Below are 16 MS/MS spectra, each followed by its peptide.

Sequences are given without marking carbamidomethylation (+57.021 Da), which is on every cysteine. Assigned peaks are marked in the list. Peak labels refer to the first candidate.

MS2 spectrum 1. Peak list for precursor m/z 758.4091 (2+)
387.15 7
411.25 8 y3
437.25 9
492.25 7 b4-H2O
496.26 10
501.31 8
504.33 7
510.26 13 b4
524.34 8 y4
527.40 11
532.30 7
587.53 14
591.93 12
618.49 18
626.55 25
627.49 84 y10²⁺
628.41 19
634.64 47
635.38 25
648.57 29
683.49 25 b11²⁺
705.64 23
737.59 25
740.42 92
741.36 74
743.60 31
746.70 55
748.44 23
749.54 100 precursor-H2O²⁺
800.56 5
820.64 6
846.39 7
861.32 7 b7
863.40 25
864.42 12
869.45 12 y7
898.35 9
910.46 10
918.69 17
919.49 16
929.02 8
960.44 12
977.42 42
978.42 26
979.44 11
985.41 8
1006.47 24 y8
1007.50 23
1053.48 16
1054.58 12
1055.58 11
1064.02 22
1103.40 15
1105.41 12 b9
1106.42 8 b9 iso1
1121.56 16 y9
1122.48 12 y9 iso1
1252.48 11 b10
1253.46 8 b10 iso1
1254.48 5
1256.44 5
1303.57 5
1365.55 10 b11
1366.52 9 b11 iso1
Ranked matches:
* FDK[Label:2H(4)]DHDVMLFLK[Label:2H(4)] (99%)
Modifications: a SILAC label on K3 and a SILAC label on K12
Error: -0.4 ppm
Explained intensity: 29%

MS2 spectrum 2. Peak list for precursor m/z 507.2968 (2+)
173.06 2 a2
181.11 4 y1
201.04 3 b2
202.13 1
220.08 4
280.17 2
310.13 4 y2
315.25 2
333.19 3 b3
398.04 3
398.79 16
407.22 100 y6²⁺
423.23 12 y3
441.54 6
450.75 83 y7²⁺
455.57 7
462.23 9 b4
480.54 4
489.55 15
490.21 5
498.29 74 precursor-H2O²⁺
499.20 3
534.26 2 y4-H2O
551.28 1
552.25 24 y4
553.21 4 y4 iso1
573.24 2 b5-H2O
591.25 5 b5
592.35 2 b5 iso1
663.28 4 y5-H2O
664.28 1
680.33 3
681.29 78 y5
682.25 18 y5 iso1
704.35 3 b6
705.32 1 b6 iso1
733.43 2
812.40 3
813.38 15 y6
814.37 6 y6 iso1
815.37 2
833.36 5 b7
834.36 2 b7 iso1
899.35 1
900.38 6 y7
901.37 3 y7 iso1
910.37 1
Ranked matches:
* LSK[Label:2H(4)]EEIER[Label:13C(6)] (99%)
Modifications: a SILAC label on K3 and a heavy SILAC label on R8
Error: -0.8 ppm
Explained intensity: 85%

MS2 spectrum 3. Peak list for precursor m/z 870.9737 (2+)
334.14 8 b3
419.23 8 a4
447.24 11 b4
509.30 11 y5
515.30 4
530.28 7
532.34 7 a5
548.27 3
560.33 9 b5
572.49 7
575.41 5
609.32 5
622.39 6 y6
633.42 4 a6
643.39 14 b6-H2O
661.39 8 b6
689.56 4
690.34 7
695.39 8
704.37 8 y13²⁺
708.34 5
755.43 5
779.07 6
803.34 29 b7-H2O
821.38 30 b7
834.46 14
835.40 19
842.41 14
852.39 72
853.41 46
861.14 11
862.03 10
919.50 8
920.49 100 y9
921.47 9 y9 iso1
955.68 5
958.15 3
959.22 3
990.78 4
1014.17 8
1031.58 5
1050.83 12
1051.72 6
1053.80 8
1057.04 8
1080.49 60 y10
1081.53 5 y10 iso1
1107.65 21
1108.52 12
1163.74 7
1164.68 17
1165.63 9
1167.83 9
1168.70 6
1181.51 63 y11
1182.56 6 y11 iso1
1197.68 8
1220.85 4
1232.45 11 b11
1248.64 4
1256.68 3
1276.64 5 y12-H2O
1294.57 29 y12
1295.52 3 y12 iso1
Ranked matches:
* LGYILTCPSNLGTGLR[Label:13C(6)] (90%)
Modifications: a heavy SILAC label on R16
Error: -0.4 ppm
Explained intensity: 51%

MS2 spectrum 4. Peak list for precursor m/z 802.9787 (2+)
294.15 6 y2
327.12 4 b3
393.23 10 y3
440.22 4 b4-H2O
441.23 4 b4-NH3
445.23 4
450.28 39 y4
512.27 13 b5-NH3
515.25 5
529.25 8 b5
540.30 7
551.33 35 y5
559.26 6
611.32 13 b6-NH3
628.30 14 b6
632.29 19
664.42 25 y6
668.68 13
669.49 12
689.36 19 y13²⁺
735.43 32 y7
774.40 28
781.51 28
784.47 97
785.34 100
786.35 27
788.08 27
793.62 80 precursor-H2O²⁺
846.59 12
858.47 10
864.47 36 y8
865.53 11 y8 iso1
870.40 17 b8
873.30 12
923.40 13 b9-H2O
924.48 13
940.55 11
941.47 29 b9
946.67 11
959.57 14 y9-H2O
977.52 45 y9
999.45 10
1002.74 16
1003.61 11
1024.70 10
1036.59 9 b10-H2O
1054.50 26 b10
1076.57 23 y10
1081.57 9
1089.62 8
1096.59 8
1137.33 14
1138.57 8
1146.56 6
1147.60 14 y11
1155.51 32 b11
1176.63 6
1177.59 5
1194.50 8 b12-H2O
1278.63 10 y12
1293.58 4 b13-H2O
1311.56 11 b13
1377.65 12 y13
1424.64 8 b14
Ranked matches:
* QVVMAVLEALTGVLR[Label:13C(6)] (99%)
Modifications: a heavy SILAC label on R15
Error: +0.1 ppm
Explained intensity: 53%

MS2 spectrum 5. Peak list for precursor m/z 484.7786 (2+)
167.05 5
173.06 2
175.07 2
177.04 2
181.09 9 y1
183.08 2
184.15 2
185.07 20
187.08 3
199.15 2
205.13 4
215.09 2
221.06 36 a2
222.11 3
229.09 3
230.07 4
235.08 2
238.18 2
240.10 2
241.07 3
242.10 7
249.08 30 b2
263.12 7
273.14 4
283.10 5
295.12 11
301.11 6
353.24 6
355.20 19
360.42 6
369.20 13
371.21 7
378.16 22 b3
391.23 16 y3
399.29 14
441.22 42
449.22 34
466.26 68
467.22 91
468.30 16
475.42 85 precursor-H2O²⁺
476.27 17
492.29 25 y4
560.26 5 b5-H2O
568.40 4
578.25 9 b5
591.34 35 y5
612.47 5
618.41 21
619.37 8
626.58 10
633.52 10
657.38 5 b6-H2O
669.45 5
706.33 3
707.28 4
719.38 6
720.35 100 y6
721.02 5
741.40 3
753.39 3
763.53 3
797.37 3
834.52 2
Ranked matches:
* TFEVTPIR[Label:13C(6)] (98%)
Modifications: a heavy SILAC label on R8
Error: -0.8 ppm
Explained intensity: 41%

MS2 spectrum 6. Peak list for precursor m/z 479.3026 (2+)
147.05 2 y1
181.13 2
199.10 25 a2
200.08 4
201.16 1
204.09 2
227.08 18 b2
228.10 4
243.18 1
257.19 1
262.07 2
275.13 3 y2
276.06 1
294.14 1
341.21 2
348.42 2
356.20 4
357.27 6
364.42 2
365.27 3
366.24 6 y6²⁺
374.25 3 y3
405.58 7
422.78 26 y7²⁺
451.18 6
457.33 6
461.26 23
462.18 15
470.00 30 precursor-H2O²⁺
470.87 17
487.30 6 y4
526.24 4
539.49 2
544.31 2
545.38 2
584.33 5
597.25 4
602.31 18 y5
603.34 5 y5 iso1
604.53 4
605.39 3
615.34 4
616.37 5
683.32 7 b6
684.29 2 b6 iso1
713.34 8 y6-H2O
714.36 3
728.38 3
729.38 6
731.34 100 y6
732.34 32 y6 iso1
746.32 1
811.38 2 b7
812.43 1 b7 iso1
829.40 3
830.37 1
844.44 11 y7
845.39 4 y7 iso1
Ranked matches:
* LLEDLVKK (99%)
Modifications: none
Error: +0.0 ppm
Explained intensity: 65%

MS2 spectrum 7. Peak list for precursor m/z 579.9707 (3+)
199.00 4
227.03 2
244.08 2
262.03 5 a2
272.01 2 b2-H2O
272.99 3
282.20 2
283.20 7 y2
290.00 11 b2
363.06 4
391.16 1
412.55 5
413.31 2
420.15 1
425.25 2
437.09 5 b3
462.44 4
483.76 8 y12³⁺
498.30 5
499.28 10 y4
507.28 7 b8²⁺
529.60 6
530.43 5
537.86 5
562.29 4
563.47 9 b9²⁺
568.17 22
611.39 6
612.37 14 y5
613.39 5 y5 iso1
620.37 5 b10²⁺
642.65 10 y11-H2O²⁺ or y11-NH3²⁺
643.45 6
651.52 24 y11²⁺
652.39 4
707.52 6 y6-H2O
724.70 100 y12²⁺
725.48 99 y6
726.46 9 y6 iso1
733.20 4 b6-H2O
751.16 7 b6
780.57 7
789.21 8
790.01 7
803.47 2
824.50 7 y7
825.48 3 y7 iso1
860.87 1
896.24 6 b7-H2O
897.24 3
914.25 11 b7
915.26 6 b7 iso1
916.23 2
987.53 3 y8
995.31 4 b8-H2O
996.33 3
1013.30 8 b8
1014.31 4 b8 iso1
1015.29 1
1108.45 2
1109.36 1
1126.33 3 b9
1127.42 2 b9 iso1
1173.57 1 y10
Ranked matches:
* CEFQDAYVLLSEK[Label:2H(4)]K[Label:2H(4)] (99%)
Modifications: a SILAC label on K13 and a SILAC label on K14
Error: +0.5 ppm
Explained intensity: 76%

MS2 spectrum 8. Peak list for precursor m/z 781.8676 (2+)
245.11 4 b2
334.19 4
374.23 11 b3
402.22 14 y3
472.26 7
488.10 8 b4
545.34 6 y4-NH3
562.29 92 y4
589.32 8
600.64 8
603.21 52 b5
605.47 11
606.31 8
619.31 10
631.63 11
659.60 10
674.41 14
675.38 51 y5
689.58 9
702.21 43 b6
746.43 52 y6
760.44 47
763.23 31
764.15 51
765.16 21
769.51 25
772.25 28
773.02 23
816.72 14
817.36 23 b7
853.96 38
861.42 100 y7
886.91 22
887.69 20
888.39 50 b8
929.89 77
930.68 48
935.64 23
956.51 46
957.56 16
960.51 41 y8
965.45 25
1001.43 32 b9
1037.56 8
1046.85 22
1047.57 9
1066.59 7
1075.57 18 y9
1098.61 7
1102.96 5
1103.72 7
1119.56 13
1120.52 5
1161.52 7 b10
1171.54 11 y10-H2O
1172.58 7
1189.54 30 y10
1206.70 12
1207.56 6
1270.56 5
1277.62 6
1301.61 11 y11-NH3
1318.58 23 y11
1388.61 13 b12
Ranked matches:
* [Delta:H(2)C(2)]-AFENDVDALCNLR (90%)
Modifications: an acetaldehyde adduct on the N-terminus
Error: +0.7 ppm
Explained intensity: 47%

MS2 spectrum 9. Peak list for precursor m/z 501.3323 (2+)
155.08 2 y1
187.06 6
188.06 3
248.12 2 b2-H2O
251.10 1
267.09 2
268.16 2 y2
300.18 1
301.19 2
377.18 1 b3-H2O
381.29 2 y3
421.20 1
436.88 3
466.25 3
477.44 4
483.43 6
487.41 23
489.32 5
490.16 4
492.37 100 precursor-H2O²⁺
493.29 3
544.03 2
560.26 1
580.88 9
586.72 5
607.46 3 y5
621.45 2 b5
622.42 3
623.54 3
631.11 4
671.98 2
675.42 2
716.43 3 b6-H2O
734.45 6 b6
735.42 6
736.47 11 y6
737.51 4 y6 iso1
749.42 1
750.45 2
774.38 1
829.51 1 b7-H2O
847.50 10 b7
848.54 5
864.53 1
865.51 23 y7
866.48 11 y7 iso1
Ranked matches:
* K[Label:13C(6)15N(2)]EEILLIK[Label:13C(6)15N(2)] (99%)
Modifications: a heavy SILAC label on K1 and a heavy SILAC label on K8
Error: -0.3 ppm
Explained intensity: 62%

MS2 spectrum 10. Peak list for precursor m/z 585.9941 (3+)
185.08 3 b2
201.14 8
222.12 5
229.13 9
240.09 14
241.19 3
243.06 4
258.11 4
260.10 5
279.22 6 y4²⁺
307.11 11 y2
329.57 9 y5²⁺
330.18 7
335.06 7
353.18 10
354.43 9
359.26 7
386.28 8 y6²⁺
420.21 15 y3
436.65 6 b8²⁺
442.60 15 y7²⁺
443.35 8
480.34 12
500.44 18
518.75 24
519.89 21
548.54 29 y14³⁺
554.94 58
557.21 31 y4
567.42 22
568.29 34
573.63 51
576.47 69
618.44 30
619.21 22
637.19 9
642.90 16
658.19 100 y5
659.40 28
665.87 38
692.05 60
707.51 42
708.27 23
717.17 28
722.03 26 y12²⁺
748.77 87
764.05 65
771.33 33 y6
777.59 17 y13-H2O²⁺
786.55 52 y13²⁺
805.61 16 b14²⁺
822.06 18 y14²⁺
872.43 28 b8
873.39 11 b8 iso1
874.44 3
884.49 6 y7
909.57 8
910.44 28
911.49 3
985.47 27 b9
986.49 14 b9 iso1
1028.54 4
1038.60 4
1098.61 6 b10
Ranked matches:
* LAEKLTSELITHICK (99%)
Modifications: only the fixed ones
Error: +0.2 ppm
Explained intensity: 35%

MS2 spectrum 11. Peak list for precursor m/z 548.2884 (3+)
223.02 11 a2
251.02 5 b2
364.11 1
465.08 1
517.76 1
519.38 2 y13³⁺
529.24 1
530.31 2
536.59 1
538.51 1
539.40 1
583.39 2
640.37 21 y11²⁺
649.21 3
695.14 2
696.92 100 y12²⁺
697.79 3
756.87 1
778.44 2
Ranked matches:
* SYLNMDAIMEAIK[Label:13C(6)15N(2)]K[Label:13C(6)15N(2)] (90%)
Modifications: a heavy SILAC label on K13 and a heavy SILAC label on K14
Error: -0.4 ppm
Explained intensity: 85%

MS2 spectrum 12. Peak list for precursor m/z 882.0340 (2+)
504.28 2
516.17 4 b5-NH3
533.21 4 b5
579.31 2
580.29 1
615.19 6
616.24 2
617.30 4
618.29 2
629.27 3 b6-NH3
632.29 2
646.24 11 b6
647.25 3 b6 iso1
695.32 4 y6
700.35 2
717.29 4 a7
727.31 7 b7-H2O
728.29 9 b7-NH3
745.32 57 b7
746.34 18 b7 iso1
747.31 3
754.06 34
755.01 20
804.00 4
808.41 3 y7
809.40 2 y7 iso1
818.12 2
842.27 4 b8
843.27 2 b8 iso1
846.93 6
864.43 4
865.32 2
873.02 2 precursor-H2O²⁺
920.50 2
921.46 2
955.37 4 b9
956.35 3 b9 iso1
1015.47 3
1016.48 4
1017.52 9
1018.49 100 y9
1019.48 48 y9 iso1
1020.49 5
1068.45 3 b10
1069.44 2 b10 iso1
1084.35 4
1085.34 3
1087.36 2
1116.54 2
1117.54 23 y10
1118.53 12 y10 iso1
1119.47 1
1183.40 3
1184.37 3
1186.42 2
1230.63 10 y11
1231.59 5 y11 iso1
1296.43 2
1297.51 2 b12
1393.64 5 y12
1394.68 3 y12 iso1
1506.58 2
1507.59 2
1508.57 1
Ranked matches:
* GALQYLVPILTQTLTK[Label:2H(4)] (99%)
Modifications: a SILAC label on K16
Error: -0.4 ppm
Explained intensity: 71%

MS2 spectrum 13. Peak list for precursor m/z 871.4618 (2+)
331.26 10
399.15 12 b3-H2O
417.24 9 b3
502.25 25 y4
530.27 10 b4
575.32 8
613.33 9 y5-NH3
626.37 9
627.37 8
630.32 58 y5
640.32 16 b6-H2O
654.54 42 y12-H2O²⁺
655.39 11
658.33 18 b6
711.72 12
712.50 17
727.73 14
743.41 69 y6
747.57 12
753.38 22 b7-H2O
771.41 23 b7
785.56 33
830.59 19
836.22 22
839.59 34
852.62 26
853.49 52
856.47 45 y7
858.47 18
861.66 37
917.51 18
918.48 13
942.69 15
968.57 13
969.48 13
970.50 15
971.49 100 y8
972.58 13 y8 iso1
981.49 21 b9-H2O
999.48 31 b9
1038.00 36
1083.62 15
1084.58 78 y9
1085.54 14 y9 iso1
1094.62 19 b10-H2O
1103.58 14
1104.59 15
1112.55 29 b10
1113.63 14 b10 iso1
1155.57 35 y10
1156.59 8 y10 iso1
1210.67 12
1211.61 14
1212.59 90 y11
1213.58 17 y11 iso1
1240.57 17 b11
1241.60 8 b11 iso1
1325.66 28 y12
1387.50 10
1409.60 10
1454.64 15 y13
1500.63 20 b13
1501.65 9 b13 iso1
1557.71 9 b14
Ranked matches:
* WTELGALDILQM[Oxidation]LGR[Label:13C(6)15N(4)] (99%)
Modifications: oxidation on M12 and a heavy SILAC label on R15
Error: -1.0 ppm
Explained intensity: 63%

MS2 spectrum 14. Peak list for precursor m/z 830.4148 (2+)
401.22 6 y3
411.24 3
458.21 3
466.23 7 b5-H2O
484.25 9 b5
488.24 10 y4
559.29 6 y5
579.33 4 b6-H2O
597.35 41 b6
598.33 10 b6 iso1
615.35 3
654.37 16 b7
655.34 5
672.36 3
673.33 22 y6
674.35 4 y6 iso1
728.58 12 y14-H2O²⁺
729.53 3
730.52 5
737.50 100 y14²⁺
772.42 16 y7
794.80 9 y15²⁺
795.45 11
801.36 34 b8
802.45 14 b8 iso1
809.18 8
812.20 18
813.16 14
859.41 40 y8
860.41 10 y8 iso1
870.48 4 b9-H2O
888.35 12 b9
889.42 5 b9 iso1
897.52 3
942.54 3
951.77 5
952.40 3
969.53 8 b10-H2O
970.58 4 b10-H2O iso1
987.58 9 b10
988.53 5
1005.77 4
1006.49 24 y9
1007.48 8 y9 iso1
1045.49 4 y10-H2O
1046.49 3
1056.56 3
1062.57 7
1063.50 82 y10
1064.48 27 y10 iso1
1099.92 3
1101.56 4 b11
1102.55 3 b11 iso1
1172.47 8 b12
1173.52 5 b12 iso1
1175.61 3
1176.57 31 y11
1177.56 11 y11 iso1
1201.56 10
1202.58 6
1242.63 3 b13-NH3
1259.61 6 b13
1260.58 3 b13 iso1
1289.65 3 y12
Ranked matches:
* ADPSLLGFSVNASSER[Label:13C(6)15N(4)] (99%)
Modifications: a heavy SILAC label on R16
Error: +0.7 ppm
Explained intensity: 82%

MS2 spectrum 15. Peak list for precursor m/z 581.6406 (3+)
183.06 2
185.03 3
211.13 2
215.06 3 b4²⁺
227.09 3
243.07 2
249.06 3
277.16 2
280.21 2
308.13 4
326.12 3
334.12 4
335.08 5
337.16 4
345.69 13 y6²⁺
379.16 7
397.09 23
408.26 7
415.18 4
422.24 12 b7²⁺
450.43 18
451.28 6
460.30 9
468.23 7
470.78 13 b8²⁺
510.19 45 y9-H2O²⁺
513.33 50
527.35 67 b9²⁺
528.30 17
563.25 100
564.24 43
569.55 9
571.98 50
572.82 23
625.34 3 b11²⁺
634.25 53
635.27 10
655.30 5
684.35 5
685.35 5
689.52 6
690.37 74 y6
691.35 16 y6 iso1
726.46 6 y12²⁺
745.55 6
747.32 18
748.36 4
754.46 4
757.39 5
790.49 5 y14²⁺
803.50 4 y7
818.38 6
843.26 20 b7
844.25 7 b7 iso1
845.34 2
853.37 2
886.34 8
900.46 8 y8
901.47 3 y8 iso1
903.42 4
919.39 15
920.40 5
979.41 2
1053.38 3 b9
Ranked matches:
* YGAHNYHPLPVALER[Label:13C(6)] (99%)
Modifications: a heavy SILAC label on R15
Error: +0.2 ppm
Explained intensity: 34%

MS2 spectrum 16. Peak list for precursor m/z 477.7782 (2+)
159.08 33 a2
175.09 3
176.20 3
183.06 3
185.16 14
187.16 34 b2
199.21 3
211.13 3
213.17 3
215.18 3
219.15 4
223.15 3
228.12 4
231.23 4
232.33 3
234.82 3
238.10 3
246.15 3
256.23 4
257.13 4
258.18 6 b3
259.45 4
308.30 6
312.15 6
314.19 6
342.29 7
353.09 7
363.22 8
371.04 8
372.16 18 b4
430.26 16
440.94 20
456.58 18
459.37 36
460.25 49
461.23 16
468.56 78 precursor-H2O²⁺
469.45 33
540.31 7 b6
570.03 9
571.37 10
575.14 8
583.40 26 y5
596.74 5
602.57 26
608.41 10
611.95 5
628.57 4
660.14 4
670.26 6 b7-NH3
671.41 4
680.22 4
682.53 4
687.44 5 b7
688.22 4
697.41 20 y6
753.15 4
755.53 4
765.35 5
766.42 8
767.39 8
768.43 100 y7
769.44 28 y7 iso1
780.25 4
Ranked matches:
* SVANPAFLK[Label:13C(6)15N(2)] (99%)
Modifications: a heavy SILAC label on K9
Error: -0.8 ppm
Explained intensity: 45%

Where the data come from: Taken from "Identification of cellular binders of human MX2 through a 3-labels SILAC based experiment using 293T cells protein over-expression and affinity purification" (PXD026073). Source species: Homo sapiens. Protease used: trypsin. The peptides were measured on LTQ Orbitrap Velos. Fragment tolerance: 0.5 m/z.